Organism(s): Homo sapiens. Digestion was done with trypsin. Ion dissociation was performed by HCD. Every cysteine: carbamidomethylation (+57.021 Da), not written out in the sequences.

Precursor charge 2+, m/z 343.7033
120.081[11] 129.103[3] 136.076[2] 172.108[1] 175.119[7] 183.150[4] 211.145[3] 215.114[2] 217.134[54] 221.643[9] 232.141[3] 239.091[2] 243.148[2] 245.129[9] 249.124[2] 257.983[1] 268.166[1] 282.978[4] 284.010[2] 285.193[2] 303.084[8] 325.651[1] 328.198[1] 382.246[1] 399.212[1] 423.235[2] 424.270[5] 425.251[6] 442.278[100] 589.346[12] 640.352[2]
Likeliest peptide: PFPLGR - 0.90
Modified residues: none
Share of listed intensity explained: 86%
Organism: Homo sapiens
Neutral mass: 685.392 Da
Residues whose order the peaks leave open: P3-L4
What each peak is:
120.081,imm. F
175.119,y1
183.150,internal-PL-CO
211.145,internal-PL
215.114,y2-NH3
217.134,a2
221.643,y4²⁺
232.141,y2
245.129,b2
268.166,internal-PLG
328.198,y3-NH3
424.270,y4-H2O
425.251,y4-NH3
442.278,y4
589.346,y5